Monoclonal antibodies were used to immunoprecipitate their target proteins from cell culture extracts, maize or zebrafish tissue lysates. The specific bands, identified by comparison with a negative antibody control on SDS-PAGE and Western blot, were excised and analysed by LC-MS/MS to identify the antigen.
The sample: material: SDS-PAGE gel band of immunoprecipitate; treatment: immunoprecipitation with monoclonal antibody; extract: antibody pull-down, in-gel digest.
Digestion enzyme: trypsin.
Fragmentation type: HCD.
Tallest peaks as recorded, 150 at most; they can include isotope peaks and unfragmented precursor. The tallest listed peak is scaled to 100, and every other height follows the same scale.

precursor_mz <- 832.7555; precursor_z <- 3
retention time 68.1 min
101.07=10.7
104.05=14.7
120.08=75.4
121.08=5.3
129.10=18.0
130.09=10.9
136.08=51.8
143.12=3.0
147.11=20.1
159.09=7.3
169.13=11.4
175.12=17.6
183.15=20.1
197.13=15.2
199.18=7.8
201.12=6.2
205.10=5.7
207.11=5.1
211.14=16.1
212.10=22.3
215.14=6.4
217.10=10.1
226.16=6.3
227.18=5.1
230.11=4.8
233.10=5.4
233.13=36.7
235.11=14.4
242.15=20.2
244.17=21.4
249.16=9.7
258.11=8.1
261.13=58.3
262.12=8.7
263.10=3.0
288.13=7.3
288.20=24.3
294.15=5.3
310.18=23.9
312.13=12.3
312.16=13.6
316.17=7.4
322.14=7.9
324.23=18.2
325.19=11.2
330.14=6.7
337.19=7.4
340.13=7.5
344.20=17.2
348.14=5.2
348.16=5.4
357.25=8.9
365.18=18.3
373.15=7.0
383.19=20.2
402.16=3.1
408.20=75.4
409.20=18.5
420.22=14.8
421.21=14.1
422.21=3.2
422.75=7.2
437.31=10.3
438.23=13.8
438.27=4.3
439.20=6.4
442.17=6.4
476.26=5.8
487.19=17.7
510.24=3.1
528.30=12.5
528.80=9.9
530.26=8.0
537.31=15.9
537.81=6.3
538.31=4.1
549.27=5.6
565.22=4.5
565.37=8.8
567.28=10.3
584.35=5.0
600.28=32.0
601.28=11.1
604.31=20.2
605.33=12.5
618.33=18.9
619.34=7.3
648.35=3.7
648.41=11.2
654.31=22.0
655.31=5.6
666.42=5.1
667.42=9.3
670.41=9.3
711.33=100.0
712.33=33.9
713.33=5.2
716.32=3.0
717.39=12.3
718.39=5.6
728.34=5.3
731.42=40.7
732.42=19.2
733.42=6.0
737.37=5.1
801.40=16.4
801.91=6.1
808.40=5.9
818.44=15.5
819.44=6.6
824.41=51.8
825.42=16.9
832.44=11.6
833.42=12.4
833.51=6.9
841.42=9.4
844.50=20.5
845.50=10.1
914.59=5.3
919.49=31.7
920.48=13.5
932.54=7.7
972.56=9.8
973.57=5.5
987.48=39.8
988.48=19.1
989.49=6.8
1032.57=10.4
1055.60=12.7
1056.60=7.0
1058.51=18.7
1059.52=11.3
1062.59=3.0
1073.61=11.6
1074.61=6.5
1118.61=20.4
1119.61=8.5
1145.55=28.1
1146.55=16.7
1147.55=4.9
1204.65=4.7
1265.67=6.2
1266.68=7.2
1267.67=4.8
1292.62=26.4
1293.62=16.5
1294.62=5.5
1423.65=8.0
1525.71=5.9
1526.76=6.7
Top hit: M[Oxidation]LFPILLQTMFSAYLGSEQYK, 99%
Modified residues: oxidation on M1; Chemical formula: C117H178N24O32S2; Precursor error: -1.3 ppm; Share of listed intensity explained: 64%; Bond coverage: 18 of 20; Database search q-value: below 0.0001; From protein: Transmembrane protein 126A (TMEM126A, Q9H061); Neutral mass: 2495.245 Da; Stretches of unproven order: M1-L2, P4-I5
Ion assignments: {"147.11": "y1", "310.18": "y2", "438.23": "y3", "567.28": "y4", "654.31": "y5", "711.33": "y6", "824.41": "y7", "987.48": "y8", "1058.51": "y9", "1145.55": "y10", "1292.62": "y11", "1423.65": "y12", "261.13": "b2", "408.20": "b3", "618.33": "b5", "731.42": "b6", "844.50": "b7", "972.56": "b8", "1073.61": "b9", "1204.65": "b10", "129.10": "y1-H2O", "130.09": "y1-NH3", "420.22": "y3-H2O", "421.21": "y3-NH3", "549.27": "y4-H2O", "197.13": "b2-CH4SO", "344.20": "b3-CH4SO", "667.42": "b6-CH4SO", "1055.60": "b9-H2O", "233.13": "a2", "183.15": "internal PI-CO", "199.18": "internal IL-CO", "205.10": "internal TM-CO", "207.11": "internal FS-CO", "211.14": "internal PI", "212.10": "internal QT-H2O", "217.10": "internal FS-H2O", "227.18": "internal IL", "230.11": "internal QT", "233.10": "internal TM", "235.11": "internal FS", "242.15": "internal LQ", "258.11": "internal EQ", "322.14": "internal SAY", "324.23": "internal PIL", "402.16": "internal GSEQ", "437.31": "internal PILL", "565.37": "internal PILLQ", "666.42": "internal PILLQT", "101.07": "imm(Q)", "104.05": "imm(M)", "120.08": "imm(F)", "136.08": "imm(Y)", "121.08": "imm(F) isotope", "409.20": "b3 isotope", "422.21": "y3-NH3 isotope", "619.34": "b5 isotope", "655.31": "y5 isotope", "712.33": "y6 isotope", "713.33": "y6 2nd isotope", "732.42": "b6 isotope", "825.42": "y7 isotope", "845.50": "b7 isotope", "973.57": "b8 isotope", "988.48": "y8 isotope", "989.49": "y8 2nd isotope", "1056.60": "b9-H2O isotope", "1059.52": "y9 isotope", "1074.61": "b9 isotope", "1146.55": "y10 isotope", "1147.55": "y10 2nd isotope", "1293.62": "y11 isotope", "1294.62": "y11 2nd isotope"}